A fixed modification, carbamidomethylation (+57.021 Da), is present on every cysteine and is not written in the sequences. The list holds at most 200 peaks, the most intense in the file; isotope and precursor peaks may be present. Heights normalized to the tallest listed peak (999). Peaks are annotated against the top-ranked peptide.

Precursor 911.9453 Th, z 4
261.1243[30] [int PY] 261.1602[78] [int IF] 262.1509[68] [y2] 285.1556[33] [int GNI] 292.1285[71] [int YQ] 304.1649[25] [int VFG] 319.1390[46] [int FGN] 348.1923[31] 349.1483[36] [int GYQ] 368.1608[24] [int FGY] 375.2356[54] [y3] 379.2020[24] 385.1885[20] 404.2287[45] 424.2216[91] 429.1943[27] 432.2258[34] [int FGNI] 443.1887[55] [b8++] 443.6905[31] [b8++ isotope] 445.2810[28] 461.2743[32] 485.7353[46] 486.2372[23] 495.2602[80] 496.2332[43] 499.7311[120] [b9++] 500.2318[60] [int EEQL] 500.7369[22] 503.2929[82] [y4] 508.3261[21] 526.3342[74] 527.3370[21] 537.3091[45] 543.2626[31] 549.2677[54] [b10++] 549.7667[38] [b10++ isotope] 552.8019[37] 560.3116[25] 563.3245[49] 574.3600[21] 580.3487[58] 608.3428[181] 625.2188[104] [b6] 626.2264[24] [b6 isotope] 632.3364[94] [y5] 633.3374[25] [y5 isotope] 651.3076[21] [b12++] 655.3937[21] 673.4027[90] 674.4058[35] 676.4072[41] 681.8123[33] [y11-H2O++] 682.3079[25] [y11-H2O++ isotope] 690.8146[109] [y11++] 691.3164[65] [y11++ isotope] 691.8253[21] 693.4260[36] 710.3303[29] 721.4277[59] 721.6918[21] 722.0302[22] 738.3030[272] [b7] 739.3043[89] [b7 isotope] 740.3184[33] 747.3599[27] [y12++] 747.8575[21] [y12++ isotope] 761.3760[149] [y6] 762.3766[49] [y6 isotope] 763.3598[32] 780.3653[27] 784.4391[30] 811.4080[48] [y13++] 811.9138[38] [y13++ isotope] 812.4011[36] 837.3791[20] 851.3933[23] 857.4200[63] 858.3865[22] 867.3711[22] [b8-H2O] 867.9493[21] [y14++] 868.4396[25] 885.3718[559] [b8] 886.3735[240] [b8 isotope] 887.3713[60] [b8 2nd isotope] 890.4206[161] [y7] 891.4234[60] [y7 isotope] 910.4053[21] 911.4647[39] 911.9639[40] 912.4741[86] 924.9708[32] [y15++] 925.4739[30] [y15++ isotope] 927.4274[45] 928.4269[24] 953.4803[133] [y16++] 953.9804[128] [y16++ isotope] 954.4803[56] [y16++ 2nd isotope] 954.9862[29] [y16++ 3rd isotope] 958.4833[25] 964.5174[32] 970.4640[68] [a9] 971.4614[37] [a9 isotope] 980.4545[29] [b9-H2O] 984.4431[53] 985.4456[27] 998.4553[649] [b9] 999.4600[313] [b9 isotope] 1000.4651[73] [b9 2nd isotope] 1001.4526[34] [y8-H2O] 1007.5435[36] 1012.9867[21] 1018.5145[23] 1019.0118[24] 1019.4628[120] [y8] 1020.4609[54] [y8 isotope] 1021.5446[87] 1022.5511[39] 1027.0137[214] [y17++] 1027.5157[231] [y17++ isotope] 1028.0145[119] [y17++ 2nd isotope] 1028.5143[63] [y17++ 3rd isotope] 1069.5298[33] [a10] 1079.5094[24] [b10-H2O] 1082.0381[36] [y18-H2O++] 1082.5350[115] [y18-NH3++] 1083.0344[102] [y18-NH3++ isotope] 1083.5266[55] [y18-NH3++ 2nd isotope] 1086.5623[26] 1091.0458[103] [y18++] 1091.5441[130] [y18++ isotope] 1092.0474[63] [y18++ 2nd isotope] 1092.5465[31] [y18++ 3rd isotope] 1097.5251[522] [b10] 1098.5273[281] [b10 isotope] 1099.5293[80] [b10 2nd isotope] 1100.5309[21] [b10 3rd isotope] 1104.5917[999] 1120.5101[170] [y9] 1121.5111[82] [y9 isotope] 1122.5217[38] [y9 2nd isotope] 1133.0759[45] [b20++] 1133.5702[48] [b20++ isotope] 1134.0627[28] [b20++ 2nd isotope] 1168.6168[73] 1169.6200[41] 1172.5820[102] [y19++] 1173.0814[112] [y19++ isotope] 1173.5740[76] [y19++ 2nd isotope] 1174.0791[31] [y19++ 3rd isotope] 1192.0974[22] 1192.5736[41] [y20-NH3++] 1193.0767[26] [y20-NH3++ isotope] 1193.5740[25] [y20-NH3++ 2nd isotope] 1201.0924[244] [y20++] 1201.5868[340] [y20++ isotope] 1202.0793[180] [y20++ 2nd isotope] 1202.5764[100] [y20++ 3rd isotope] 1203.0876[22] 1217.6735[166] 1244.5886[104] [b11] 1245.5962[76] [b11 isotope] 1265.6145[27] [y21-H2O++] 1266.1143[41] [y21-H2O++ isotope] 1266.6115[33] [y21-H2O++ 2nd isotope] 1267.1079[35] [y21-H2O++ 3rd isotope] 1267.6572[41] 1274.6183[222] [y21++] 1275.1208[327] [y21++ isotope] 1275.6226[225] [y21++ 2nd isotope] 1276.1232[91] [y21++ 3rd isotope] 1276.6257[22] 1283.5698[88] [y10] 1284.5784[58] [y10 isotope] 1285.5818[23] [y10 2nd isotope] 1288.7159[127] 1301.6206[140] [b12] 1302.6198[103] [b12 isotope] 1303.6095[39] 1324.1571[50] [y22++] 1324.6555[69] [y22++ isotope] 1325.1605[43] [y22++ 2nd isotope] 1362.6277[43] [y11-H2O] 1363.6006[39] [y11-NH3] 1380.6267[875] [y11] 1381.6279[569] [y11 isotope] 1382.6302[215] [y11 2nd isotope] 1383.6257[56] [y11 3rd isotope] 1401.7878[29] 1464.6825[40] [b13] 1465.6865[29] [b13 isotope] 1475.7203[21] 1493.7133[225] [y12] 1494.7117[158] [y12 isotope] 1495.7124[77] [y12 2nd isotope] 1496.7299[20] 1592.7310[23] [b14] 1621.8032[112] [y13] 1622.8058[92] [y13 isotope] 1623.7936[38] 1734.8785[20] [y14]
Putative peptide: ADHGDEIFLVFGYQFGNIKLPYTEEEEQLSR 0.99
Modifications: none
Formula: C166H242N40O53
Calculated mass: 3643.7471 Da
Intensity explained: 77%
Neutral mass: 3643.752 Da
Residues whose order the peaks leave open: A1-E6, S30-R31

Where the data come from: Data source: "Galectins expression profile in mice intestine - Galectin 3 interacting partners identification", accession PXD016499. Sampled organism(s): Mus musculus. Conditions of this sample: strain: C57BL/6; material: jejunum enterocytes. The protease here was trypsin. The fragmentation method was HCD.